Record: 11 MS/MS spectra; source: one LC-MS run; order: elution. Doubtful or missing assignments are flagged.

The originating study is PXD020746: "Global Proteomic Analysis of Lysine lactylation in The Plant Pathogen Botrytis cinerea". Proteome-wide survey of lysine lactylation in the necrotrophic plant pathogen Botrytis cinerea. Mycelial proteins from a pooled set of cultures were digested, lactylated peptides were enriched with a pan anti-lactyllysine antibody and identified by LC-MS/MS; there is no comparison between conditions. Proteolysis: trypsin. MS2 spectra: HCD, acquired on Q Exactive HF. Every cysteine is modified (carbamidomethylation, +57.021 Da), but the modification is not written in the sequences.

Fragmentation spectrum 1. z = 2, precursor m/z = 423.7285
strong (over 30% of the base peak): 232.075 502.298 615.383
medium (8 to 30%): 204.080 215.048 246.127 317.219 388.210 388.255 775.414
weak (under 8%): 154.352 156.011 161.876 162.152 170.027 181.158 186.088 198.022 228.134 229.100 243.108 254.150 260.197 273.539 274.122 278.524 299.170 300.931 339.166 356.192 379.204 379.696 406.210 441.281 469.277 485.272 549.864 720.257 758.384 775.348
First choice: ACLNAGIK - 98%
PTMs: only the fixed ones
Precursor mass error: -0.6 ppm
Intensity explained: 79%
Bonds covered: 6 of 7
Assignments: 186.088 = internal NA; 204.080 = a2; 228.134 = internal LN; 232.075 = b2; 243.108 = internal NAG; 246.127 = internal CL-CO; 260.197 = y2; 274.122 = internal CL; 299.170 = internal LNA; 317.219 = y3; 356.192 = internal LNAG; 379.696 = y7-NH3^2; 388.210 = y7^2; 388.255 = y4; 485.272 = y5-NH3; 502.298 = y5; 615.383 = y6; 758.384 = y7-NH3; 775.414 = y7

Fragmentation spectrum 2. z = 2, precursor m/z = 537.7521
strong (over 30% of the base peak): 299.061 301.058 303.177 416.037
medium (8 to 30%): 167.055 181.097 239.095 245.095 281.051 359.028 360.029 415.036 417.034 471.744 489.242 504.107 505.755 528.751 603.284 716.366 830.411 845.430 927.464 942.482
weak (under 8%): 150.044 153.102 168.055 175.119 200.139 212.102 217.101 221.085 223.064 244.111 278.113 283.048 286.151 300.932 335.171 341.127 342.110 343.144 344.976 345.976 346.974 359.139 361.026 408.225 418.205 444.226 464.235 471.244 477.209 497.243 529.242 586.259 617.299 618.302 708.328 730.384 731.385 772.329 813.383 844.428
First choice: no confident match

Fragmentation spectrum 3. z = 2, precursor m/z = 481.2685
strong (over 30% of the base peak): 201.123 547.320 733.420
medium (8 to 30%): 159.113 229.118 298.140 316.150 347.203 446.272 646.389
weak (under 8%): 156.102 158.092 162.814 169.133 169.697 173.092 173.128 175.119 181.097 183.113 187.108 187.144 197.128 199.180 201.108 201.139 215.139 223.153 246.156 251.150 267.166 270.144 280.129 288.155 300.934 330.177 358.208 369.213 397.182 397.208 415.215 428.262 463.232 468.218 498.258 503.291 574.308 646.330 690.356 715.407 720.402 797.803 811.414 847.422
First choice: DLSVTVTAR - 99%
PTMs: none
Precursor mass error: -1.6 ppm
Intensity explained: 87%
Bonds covered: 7 of 8
Assignments: 158.092 = y1-NH3; 159.113 = internal SV-CO; 173.092 = internal TA; 175.119 = y1; 187.108 = internal SV; 201.123 = a2; 229.118 = b2; 246.156 = y2; 288.155 = a3; 298.140 = b3-H2O; 316.150 = b3; 330.177 = y3-NH3; 347.203 = y3; 358.208 = y7-H2O^2; 397.208 = b4-H2O; 415.215 = b4; 428.262 = y4-H2O; 446.272 = y4; 498.258 = b5-H2O; 547.320 = y5; 646.389 = y6; 715.407 = y7-H2O; 733.420 = y7

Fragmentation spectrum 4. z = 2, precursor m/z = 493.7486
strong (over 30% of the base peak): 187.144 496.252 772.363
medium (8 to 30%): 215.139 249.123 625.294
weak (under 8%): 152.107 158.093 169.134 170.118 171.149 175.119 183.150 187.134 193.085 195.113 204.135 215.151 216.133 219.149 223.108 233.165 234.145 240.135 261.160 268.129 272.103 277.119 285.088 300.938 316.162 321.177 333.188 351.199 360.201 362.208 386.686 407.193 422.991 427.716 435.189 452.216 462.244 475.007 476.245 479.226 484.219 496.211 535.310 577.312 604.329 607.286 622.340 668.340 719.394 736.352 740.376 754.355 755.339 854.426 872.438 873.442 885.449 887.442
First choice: TLFEYGTR - 90%
PTMs: none
Precursor mass error: -4.3 ppm
Intensity explained: 78%
Bonds covered: 6 of 7
Assignments: 158.093 = y1-NH3; 175.119 = y1; 187.144 = a2; 215.139 = b2; 233.165 = internal LF-CO; 249.123 = internal FE-CO; 261.160 = internal LF; 277.119 = internal FE; 316.162 = y3-NH3; 333.188 = y3; 362.208 = b3; 386.686 = y6^2; 479.226 = y4-NH3; 496.252 = y4; 607.286 = y5-H2O; 625.294 = y5; 754.355 = y6-H2O; 755.339 = y6-NH3; 772.363 = y6; 885.449 = y7

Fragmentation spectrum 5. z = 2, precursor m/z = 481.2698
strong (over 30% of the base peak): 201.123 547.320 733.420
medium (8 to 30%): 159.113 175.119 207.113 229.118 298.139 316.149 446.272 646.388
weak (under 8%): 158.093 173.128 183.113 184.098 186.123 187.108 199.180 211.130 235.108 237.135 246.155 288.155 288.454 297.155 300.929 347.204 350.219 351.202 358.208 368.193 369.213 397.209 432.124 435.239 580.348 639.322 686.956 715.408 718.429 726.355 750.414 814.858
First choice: DLSVTVTAR - 99%
PTMs: none
Precursor mass error: +1.1 ppm
Intensity explained: 84%
Bonds covered: 7 of 8
Assignments: 158.093 = y1-NH3; 159.113 = internal SV-CO; 175.119 = y1; 187.108 = internal SV; 201.123 = a2; 229.118 = b2; 246.155 = y2; 288.155 = a3; 298.139 = b3-H2O; 316.149 = b3; 347.204 = y3; 358.208 = y7-H2O^2; 397.209 = b4-H2O; 446.272 = y4; 547.320 = y5; 646.388 = y6; 715.408 = y7-H2O; 733.420 = y7

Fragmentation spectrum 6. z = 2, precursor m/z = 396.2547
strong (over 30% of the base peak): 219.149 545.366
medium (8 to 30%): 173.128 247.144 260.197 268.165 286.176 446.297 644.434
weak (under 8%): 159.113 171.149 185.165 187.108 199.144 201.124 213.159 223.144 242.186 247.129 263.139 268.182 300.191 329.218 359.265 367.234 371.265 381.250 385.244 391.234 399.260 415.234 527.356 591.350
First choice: FVVSVIK - 45% / FVVSVLK - 45%
I/L variants: identical fragment masses.
Assignments for the first candidate: 159.113 = internal VS-CO; 171.149 = internal VV-CO; 185.165 = internal VI-CO; 187.108 = internal VS; 199.144 = internal VV; 213.159 = internal VI; 219.149 = a2; 242.186 = y2-H2O; 247.144 = b2; 260.197 = y2; 268.165 = internal VVS-H2O; 286.176 = internal VVS; 300.191 = internal SVI; 359.265 = y3; 385.244 = internal VVSV; 399.260 = internal VSVI; 415.234 = b4-H2O; 446.297 = y4; 527.356 = y5-H2O; 545.366 = y5; 644.434 = y6

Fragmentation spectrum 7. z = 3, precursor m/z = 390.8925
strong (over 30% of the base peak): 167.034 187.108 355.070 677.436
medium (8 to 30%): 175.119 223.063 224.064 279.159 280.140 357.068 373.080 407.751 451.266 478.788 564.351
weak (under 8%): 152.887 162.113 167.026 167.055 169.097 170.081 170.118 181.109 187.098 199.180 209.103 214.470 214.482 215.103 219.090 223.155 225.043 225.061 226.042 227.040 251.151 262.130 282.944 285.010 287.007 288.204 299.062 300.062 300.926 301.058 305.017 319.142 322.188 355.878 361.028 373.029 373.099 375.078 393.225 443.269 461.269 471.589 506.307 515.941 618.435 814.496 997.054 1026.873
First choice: DVAAHLIYLR - 99%
PTMs: none
Precursor mass error: -0.0 ppm
Intensity explained: 37%
Bonds covered: 8 of 9
Assignments: 175.119 = y1; 187.108 = a2; 215.103 = b2; 280.140 = internal AAH; 288.204 = y2; 322.188 = internal AHL; 393.225 = internal AAHL; 407.751 = y6^2; 443.269 = y7^2; 451.266 = y3; 478.788 = y8^2; 564.351 = y4; 677.436 = y5; 814.496 = y6

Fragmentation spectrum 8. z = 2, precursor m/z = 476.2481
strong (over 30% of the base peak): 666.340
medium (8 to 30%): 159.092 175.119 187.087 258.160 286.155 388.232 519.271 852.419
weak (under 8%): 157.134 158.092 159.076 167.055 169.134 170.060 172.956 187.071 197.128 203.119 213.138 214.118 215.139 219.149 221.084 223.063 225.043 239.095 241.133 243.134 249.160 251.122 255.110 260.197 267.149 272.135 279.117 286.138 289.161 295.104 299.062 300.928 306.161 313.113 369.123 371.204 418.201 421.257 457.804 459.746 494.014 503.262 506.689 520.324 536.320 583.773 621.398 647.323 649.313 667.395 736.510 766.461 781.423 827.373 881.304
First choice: VWFMVNR - 98%
PTMs: none
Precursor mass error: +2.1 ppm
Intensity explained: 62%
Bonds covered: 6 of 6
Assignments: 158.092 = y1-NH3; 159.092 = Imm-W; 175.119 = y1; 214.118 = internal VN; 251.122 = internal FM-CO; 258.160 = a2; 272.135 = y2-NH3; 279.117 = internal FM; 286.155 = b2; 289.161 = y2; 371.204 = y3-NH3; 388.232 = y3; 418.201 = y6-NH3^2; 519.271 = y4; 649.313 = y5-NH3; 666.340 = y5; 852.419 = y6

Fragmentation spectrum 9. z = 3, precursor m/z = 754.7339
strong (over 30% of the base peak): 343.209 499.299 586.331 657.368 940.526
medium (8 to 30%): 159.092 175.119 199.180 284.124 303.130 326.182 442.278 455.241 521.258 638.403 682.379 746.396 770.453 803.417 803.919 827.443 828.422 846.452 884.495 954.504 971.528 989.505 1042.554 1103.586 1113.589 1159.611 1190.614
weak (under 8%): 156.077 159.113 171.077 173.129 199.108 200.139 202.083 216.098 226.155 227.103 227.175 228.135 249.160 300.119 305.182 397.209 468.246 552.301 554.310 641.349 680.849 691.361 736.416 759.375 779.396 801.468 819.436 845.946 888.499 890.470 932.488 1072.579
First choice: SGASPKLWIYSTSNLASGVPAR - 99%
PTMs: none
Precursor mass error: -0.2 ppm
Intensity explained: 69%
Bonds covered: 15 of 21
Assignments: 159.092 = Imm-W; 175.119 = y1; 200.139 = internal NL-CO; 202.083 = internal SN; 216.098 = b3; 226.155 = internal PK; 228.135 = internal NL; 303.130 = b4; 326.182 = y3-NH3; 343.209 = y3; 442.278 = y4; 499.299 = y5; 552.301 = b10^2; 586.331 = y6; 638.403 = internal PKLWI; 657.368 = y7; 680.849 = b13-H2O^2; 770.453 = y8; 801.468 = internal PKLWIY; 803.417 = b15^2; 803.919 = b15^2 iso1; 827.443 = b8; 884.495 = y9; 940.526 = b9; 954.504 = y10-NH3; 971.528 = y10; 1072.579 = y11; 1103.586 = b10; 1159.611 = y12; 1190.614 = b11

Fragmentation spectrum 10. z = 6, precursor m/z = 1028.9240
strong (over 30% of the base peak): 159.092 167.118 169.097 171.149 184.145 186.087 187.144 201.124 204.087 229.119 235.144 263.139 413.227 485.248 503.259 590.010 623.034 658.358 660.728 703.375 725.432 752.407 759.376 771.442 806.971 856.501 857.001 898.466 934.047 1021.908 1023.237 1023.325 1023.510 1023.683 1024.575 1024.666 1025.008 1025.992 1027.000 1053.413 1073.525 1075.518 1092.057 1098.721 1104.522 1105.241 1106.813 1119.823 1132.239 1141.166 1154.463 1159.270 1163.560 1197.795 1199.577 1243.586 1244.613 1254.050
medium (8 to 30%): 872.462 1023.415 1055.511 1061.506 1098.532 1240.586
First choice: unidentified

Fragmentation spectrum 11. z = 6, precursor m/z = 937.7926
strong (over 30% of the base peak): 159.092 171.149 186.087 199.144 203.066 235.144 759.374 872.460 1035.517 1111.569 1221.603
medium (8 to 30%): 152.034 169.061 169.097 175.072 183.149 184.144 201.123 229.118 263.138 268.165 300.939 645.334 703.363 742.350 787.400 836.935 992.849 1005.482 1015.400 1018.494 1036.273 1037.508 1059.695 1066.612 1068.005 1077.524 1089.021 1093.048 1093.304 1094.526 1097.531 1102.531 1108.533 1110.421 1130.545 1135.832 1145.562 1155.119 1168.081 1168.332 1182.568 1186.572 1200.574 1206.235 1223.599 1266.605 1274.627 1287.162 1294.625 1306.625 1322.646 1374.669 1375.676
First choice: unknown